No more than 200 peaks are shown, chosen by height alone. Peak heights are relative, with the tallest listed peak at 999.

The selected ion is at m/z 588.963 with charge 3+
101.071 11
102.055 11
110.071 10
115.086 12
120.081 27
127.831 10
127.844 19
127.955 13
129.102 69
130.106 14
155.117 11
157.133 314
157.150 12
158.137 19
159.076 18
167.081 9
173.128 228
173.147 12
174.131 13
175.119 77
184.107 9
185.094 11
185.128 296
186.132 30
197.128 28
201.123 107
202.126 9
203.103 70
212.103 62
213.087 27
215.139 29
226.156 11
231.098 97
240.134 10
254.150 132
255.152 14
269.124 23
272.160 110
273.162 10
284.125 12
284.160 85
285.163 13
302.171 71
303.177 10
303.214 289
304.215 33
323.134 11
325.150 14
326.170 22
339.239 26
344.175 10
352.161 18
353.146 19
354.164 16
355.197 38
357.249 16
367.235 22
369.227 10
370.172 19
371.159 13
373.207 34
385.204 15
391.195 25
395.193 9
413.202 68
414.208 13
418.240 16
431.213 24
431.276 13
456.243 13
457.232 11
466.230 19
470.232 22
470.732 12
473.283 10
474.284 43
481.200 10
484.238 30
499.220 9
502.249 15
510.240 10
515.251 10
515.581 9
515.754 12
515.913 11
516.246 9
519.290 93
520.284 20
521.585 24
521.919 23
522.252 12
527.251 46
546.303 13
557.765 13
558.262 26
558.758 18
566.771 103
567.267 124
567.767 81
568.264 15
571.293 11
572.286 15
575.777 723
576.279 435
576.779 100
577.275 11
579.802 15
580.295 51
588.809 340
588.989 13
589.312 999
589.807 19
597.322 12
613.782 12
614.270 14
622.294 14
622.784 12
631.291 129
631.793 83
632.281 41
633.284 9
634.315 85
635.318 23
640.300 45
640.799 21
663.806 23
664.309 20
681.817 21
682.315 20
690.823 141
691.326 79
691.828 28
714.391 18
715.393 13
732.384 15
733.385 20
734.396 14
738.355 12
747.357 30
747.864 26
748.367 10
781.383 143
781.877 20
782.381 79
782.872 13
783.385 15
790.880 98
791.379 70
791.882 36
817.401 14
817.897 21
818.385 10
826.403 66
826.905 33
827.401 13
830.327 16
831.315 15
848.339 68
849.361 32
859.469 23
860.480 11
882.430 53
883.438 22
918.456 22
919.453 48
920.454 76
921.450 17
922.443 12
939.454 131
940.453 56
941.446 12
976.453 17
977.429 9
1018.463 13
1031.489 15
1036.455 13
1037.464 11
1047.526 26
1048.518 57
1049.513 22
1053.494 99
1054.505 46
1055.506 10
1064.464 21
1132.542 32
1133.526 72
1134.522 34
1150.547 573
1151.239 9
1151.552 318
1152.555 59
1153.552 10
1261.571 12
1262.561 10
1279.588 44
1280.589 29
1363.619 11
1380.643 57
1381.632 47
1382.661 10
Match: IASITEPNGTFDTDKR
P(correct): 99%
PTMs: none
Formula: C75H121N21O28
Calculated mass: 1763.8690 Da
Share of listed intensity explained: 68%
Bonds covered: 15 of 15
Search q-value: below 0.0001
Observed mass: 1763.867 Da
Peak labels: 175.119 -> y1+ | 303.214 -> y2+ | 418.240 -> y3+ | 519.290 -> y4+ | 634.315 -> y5+ | 781.383 -> y6+ | 391.195 -> y6++ | 882.430 -> y7+ | 939.454 -> y8+ | 470.232 -> y8++ | 1053.494 -> y9+ | 527.251 -> y9++ | 1150.547 -> y10+ | 575.777 -> y10++ | 1279.588 -> y11+ | 640.300 -> y11++ | 1380.643 -> y12+ | 690.823 -> y12++ | 790.880 -> y14++ | 826.403 -> y15++ | 185.128 -> b2+ | 272.160 -> b3+ | 1132.542 -> y10-H2O+ | 1133.526 -> y10-NH3+ | 566.771 -> y10-H2O++ | 567.267 -> y10-NH3++ | 1261.571 -> y11-H2O+ | 631.291 -> y11-H2O++ | 1363.619 -> y12-NH3+ | 681.817 -> y12-H2O++ | 738.355 -> y13-H2O++ | 817.401 -> y15-H2O++ | 254.150 -> b3-H2O+ | 367.235 -> b4-H2O+ | 597.322 -> b6-H2O+ | 157.133 -> a2+ | 159.076 -> AS internal | 173.128 -> SI-CO internal | 184.107 -> PN-CO internal | 197.128 -> IT-H2O internal | 201.123 -> SI internal | 203.103 -> TE-CO internal | 212.103 -> PN internal | 213.087 -> TE-H2O internal | 215.139 -> IT internal | 231.098 -> TE internal | 269.124 -> PNG internal | 284.160 -> SIT-H2O internal | 302.171 -> SIT internal | 370.172 -> PNGT internal | 373.207 -> ASIT internal | 431.213 -> SITE internal | 102.055 -> immonium E | 120.081 -> immonium F | 158.137 -> a2+ isotope | 174.131 -> SI-CO internal isotope | 186.132 -> b2+ isotope | 202.126 -> SI internal isotope | 255.152 -> b3-H2O+ isotope | 273.162 -> b3+ isotope | 285.163 -> SIT-H2O internal isotope | 303.177 -> SIT internal isotope | 304.215 -> y2+ isotope | 470.732 -> y8++ isotope | 567.767 -> y10-NH3++ isotope | 568.264 -> y10-NH3++ 2nd isotope | 576.279 -> y10++ isotope | 576.779 -> y10++ 2nd isotope | 631.793 -> y11-H2O++ isotope | 635.318 -> y5+ isotope | 640.799 -> y11++ isotope | 682.315 -> y12-H2O++ isotope | 691.326 -> y12++ isotope | 691.828 -> y12++ 2nd isotope | 782.381 -> y6+ isotope | 783.385 -> y6+ 2nd isotope | 791.379 -> y14++ isotope | 791.882 -> y14++ 2nd isotope | 817.897 -> y15-H2O++ isotope | 826.905 -> y15++ isotope | 827.401 -> y15++ 2nd isotope | 883.438 -> y7+ isotope | 940.453 -> y8+ isotope | 1054.505 -> y9+ isotope | 1055.506 -> y9+ 2nd isotope | 1134.522 -> y10-NH3+ isotope | 1151.552 -> y10+ isotope | 1152.555 -> y10+ 2nd isotope | 1153.552 -> y10+ 3rd isotope | 1280.589 -> y11+ isotope

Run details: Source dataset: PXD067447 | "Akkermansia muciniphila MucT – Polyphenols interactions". organism=Akkermansia muciniphila ATCC BAA-835. The sample: strain: MucT (ATCC BAA-835); material: cells; medium: basal medium; treatment: vehicle control; time: 21 h. The peptides come from proteins digested with trypsin. Setup: Orbitrap Exploris 480, HCD.